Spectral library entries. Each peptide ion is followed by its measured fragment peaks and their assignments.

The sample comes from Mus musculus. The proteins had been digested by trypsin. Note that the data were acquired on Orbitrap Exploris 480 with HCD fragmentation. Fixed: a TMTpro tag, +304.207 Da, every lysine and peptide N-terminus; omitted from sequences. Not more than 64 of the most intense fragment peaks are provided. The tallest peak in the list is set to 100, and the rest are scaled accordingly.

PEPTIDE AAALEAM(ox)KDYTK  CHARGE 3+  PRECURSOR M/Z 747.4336
136.0766	9	imm. Y
173.1508	10	?
175.1202	8	?
230.1718	72	?
232.1785	17	?
233.1819	23	?
277.2219	9	?
305.2159	43	tag ion
348.2582	22	a1
376.2538	47	b1
376.2911	11	?
388.2907	18	?
419.2963	8	a2
447.2913	35	b2
451.3229	56	y1
518.3290	54	b3
552.3717	28	y2
603.4188	8	a4
631.4139	43	b4
631.8874	13	y5++
646.9158	13	?
708.9267	9	?
715.4357	63	y3
726.1025	100	p-CH4SO+++
731.4357	23	?
760.4573	53	b5
812.9686	10	?
830.4564	20	y4
831.5024	21	b6
865.5104	13	?
894.0019	14	?
901.0287	14	?
914.5332	9	b7-CH4SO
937.0502	11	?
974.0696	13	?
1006.0661	8	?
1007.5880	21	?
1008.0867	46	?
1008.5834	67	?
1011.0910	87	?
1032.5718	7	?
1040.0854	12	?
1040.5808	20	?
1043.5918	31	?
1154.6385	10	?
1300.7328	7	?
1301.7296	9	?
1306.7469	12	?
1338.6982	8	?
1416.8478	8	y7-CH4SO
1640.9028	8	?
1793.0189	8	?
1838.0002	8	?
1852.0341	9	?
1854.0258	20	?
1856.0234	29	?
1860.0353	9	?
1862.0350	15	?
1864.0469	19	?
1866.0568	34	?
1868.0590	33	?
1919.0219	7	?
1930.0599	9	?
1933.0538	9	?
Certainty: secure

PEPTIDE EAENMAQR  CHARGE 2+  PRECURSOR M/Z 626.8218
136.0765	3	?
154.0619	3	?
158.0932	5	y1-NH3
159.0926	3	?
175.1201	32	y1
183.0774	3	?
200.1041	2	?
201.0878	2	?
203.0672	2	?
226.1203	2	?
226.1565	3	?
230.1716	3	?
232.1780	4	?
246.0920	3	?
251.1156	2	?
268.1421	2	?
269.1257	3	?
286.1528	8	y2-NH3
303.1794	4	y2
305.2159	3	tag ion
315.1319	3	internal AEN
337.1631	2	?
340.1630	4	?
357.1894	6	y3-NH3
374.2163	3	y3
414.2741	2	?
418.1773	2	?
434.2612	8	b1
470.8471	2	?
471.2061	2	?
505.2573	4	y4
505.2974	4	b2
554.7742	2	?
602.2738	5	y5-NH3
619.3016	17	y5
631.3559	2	?
632.3568	3	?
633.3596	4	?
634.3412	10	b3
717.2963	2	?
748.3431	2	y6
748.3852	28	b4
819.3824	23	y7
851.4293	5	a5
879.4274	11	b5
922.4655	2	a6
948.4239	2	?
950.4623	6	b6
1002.4344	2	?
1020.4575	4	?
1021.4606	5	?
1024.4690	2	?
1031.4606	2	?
1073.4773	4	?
1074.4733	13	?
1075.4708	15	?
1090.4995	20	?
1091.4974	73	?
1092.4971	100	?
1097.5092	15	?
1119.4915	5	?
1120.4921	6	?
1121.4922	6	?
1291.4351	2	?
Certainty: secure

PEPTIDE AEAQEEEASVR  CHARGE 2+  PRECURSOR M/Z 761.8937
136.0766	13	?
138.0558	3	?
158.0935	9	y1-NH3
169.0984	3	?
175.1201	56	y1
187.1092	4	?
230.1719	4	?
233.1817	4	?
235.1459	3	?
241.0836	3	?
257.1626	7	y2-NH3
259.0946	4	?
268.1677	4	?
273.1215	8	?
288.2051	6	?
290.1479	4	?
305.2163	10	tag ion
310.1171	3	?
344.1951	3	y3-NH3
348.2587	4	a1
352.7023	4	?
374.1729	6	?
376.2548	6	b1
417.2227	4	?
418.1630	5	?
425.2533	7	?
432.2595	17	y4
440.2861	4	?
451.3228	12	?
468.2814	9	?
481.7455	3	?
505.2975	9	b2
533.3101	4	?
561.3033	14	y5
576.3352	5	b3
605.3437	10	?
690.3458	7	y6
698.3518	10	?
704.3956	10	b4
720.3626	3	?
744.3731	4	?
744.4487	4	?
745.4899	3	?
819.3892	3	y7
833.4384	7	b5
903.4565	5	?
947.4485	3	y8
962.4825	3	b6
1018.4867	17	y9
1091.5236	6	b7
1100.5397	4	?
1147.5328	11	y10
1290.5999	5	?
1294.6151	3	?
1343.6223	3	?
1344.6146	18	?
1348.6302	4	?
1360.6436	20	?
1361.6405	70	?
1362.6400	100	?
1367.6483	6	?
1389.6360	3	?
1390.6355	5	?
1391.6422	5	?
Certainty: secure